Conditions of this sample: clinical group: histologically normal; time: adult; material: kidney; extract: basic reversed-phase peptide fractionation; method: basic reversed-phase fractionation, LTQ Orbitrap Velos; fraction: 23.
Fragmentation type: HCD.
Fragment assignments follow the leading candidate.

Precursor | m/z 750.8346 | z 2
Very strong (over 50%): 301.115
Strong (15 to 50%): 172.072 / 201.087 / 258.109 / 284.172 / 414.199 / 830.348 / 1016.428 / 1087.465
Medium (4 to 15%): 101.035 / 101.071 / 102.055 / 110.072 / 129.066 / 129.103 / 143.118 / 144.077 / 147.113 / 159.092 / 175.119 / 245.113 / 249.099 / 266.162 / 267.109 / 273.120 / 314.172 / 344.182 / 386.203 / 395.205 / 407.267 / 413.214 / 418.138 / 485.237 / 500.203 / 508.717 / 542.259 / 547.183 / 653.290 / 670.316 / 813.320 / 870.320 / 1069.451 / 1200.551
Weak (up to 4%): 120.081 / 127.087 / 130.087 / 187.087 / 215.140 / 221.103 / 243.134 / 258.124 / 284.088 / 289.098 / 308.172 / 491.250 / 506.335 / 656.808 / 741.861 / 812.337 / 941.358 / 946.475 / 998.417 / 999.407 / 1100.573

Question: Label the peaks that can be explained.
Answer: 147.113 -> y1 +K, 284.172 -> y2 +H, 413.214 -> y3 +E, 542.259 -> y4 +E, 670.316 -> y5 +Q, 830.348 -> y6 +C[+57.0215], 1016.428 -> y7 +W, 508.717 -> y7++, 1087.465 -> y8 +A, 1200.551 -> y9 +L, 101.035 -> b1 +[+43.0058]-G, 172.072 -> b2 +A, 301.115 -> b3 +E, 414.199 -> b4 +L, 485.237 -> b5 +A, 129.103 -> y1-H2O, 130.087 -> y1-NH3, 266.162 -> y2-H2O, 395.205 -> y3-H2O, 653.290 -> y5-NH3, 812.337 -> y6-H2O, 998.417 -> y7-H2O, 999.407 -> y7-NH3, 500.203 -> y7-NH3++, 1069.451 -> y8-H2O, 144.077 -> a2, 273.120 -> a3, 386.203 -> a4, 201.087 -> int(AE), 215.140 -> int(EL-CO), 243.134 -> int(EL), 249.099 -> int(EH-H2O), 258.109 -> int(QE), 258.124 -> int(AW), 267.109 -> int(EH), 289.098 -> int(C[+57.0215]Q), 314.172 -> int(AEL), 418.138 -> int(C[+57.0215]QE), 547.183 -> int(C[+57.0215]QEE), 101.071 -> imm Q, 102.055 -> imm E, 110.072 -> imm H, 159.092 -> imm W

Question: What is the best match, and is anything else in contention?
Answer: [+43.0058]-GAELAWC[+57.0215]QEEHK - 99%

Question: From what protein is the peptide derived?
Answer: 2-oxoglutarate dehydrogenase-like, mitochondrial (OGDHL, Q9ULD0), residues 936 to 947.

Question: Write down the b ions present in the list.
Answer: b1, b2, b3, b4 and b5.

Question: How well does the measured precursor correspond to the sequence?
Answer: The calculated value is m/z 750.8304, and the resulting error is +5.5 ppm.